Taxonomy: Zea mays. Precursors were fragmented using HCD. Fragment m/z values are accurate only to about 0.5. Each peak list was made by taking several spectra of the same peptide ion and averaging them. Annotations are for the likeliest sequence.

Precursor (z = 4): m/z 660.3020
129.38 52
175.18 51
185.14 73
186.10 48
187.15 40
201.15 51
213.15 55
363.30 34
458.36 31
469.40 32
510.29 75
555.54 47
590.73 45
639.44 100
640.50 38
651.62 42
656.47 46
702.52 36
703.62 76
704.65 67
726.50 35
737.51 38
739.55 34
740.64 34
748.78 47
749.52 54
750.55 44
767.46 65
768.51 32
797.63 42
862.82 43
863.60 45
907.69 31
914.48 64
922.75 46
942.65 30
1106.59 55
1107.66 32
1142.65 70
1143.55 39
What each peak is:
| m/z | ion |
|---|---|
| 175.18 | y1 +R |
| 363.30 | y3 +MG |
| 510.29 | y4 +F |
| 639.44 | y5 +E |
| 767.46 | y6 +Q |
| 914.48 | y7 +F |
| 1142.65 | y9 +PM |
| 726.50 | y12^2 +HGD |
| 748.78 | b16^2 |
| 797.63 | b17^2 +P |
| 862.82 | b18^2 +M |
| 640.50 | y5 13C |
| 768.51 | y6 13C |
| 1143.55 | y9 13C |
Sequence: GGAMAGVIHGHAQHGDPMFQEFMGR
Conf.: firm, 99%
Lower-ranked matches: none
PTMs: none; Molecular formula: C113H168N36O32S3; Bonds covered: 9 of 24; Order taken from the database: G1-Q13, H14-D16, M23-G24